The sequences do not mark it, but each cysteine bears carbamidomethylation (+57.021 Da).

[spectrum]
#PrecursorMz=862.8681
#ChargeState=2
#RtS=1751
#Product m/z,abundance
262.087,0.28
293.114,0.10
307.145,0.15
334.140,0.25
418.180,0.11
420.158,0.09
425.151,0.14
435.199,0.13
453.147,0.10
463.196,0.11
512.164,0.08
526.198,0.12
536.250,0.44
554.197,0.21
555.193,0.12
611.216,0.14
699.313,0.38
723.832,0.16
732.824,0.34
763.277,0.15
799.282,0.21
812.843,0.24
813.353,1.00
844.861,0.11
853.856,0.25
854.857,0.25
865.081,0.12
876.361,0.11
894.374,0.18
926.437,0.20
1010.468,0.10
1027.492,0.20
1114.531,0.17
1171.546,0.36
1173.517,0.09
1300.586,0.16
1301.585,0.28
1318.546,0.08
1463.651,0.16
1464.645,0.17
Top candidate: TCYEGSTINYTQCK, 99%
Modified residues: only the fixed ones | Molecular formula: C71H109N19O27S2 | Calculated monoisotopic mass: 1723.7182 Da | Precursor mass error: +2.0 ppm | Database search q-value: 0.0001
Marked peaks: b_2 at 262.087, internal YE at 293.114, y_2 at 307.145, y_3-17 at 418.180, b_3 at 425.151, y_3 at 435.199, internal CYE at 453.147, a_4 at 526.198, y_4 at 536.250, b_4 at 554.197, b_5 at 611.216, y_5 at 699.313, b_7 at 799.282, y_6 at 813.353, precursor-18^2 at 853.856, b_8-18 at 894.374, y_7 at 926.437, y_8-17 at 1010.468, y_8 at 1027.492, y_9 at 1114.531, y_10 at 1171.546, y_11 at 1300.586, y_12 at 1463.651, y_12+i at 1464.645

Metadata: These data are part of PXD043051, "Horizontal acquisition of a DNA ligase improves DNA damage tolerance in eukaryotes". Sample origin: Adineta vaga. The enzyme used for digestion was trypsin. Acquisition was done on timsTOF Pro.